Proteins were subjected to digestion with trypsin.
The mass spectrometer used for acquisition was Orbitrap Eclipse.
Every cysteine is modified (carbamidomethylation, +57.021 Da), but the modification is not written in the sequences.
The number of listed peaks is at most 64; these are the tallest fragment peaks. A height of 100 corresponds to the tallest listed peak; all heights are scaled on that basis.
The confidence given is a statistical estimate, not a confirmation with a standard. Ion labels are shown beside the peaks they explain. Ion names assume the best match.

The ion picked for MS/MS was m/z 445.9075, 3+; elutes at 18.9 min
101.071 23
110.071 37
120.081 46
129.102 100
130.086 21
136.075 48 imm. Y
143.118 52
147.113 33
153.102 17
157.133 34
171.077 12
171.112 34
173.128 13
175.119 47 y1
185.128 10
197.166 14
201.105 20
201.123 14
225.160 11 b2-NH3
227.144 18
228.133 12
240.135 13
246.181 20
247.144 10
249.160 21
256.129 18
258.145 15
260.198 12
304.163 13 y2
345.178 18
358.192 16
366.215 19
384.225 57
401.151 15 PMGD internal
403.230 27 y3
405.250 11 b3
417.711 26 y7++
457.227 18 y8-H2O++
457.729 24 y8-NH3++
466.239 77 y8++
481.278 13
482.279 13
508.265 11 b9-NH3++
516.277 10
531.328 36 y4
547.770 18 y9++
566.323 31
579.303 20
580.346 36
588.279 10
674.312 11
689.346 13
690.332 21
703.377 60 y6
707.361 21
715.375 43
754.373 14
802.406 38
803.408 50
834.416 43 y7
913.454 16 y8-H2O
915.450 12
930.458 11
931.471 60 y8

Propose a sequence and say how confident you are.
KLYPMGDKVER
Assignment confidence: 99%
Other candidates: -
Probable second peptide in the scan: KPASPVVAVQSPGREEK [z=4] - y1 147.113, b4 384.225, b5 481.278, b6 580.346, y6 715.375, y7 802.406